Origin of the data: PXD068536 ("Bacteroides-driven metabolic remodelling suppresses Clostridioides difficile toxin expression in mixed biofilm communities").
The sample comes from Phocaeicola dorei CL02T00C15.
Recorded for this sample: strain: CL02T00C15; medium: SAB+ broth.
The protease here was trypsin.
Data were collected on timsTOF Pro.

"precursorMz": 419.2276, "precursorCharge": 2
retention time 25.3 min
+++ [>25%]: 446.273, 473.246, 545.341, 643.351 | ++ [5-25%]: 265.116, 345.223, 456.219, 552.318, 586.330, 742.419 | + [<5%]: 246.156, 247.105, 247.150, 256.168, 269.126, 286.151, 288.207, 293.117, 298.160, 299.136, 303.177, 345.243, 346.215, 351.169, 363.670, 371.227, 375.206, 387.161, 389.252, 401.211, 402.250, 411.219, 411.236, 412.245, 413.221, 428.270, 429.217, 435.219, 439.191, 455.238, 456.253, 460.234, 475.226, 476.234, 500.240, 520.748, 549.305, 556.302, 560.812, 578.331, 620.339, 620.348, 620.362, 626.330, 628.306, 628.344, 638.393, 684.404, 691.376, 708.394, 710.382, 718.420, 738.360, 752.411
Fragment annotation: {"y(2)+": 246.156, "y(3)+": 345.223, "y(4)+": 446.273, "y(5)+": 545.341, "y(6)+": 708.394, "b(2)+": 293.117, "y(4)-H2O+": 428.270, "y(6)-NH3+": 691.376, "b(4)-H2O+": 475.226, "a(2)+": 265.116, "internal VTVA": 371.227}
Top hit: EYVTVAR
How sure: very strong
Alternative assignments: n/a
Error: +1.7 ppm
Matched intensity: 31%
Measured neutral mass: 836.441 Da
Order taken from the database: A6-R7